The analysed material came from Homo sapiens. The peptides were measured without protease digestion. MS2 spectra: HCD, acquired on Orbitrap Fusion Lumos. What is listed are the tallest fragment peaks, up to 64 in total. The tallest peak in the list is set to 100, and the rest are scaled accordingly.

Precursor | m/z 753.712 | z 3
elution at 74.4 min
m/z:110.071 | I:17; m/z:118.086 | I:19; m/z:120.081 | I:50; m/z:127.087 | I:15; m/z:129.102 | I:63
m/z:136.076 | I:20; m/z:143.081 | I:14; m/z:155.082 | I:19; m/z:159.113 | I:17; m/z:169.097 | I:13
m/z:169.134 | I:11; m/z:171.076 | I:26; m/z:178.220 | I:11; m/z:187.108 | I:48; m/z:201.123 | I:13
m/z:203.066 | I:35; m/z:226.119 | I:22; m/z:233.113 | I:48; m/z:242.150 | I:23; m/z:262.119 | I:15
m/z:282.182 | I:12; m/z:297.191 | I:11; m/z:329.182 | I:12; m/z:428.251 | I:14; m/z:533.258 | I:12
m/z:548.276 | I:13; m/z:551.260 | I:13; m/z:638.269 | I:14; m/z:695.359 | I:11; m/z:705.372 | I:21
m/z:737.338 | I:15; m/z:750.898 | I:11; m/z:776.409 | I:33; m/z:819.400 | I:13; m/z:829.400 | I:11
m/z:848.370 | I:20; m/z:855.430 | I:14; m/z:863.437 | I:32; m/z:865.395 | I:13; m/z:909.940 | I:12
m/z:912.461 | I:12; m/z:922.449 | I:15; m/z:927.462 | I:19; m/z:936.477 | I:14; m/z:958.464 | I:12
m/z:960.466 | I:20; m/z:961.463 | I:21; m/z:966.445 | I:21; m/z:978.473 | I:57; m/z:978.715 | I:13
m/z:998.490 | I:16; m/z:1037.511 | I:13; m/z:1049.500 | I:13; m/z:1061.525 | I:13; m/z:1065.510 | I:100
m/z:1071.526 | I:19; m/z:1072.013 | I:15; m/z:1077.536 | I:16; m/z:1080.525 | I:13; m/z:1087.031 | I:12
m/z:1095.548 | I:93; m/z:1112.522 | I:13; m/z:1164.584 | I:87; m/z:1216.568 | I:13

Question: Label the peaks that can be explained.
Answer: y1 +V at 118.086, y2 +D at 233.113, y8 at 927.462, y9 +A at 998.490, y10 +P at 1095.548, y10^2+ at 548.276, y19^2+ at 1080.525, b2 +VS at 187.108, b4 +LQ at 428.251, b8 at 936.477, b9 +E at 1065.510, b9^2+ at 533.258, b10 +V at 1164.584, b19^2+ at 1071.526, y10-H2O at 1077.536, y19-NH3^2+ at 1072.013, b2-H2O at 169.097, b3-H2O at 282.182, a2 at 159.113, a9 at 1037.511, internal SL at 201.123, internal SD at 203.066, internal LQ at 242.150, internal FN at 262.119, internal PAK at 297.191, internal SLQ at 329.182, internal PAKFNF at 705.372, imm(H) at 110.071, imm(F) at 120.081

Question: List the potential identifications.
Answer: VSLQWGHQEVPAKFNFASDV, 0.99

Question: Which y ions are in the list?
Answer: y1, y2, y8, y9, y10 and y19.

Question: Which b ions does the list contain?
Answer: b2, b4, b8, b9, b10 and b19.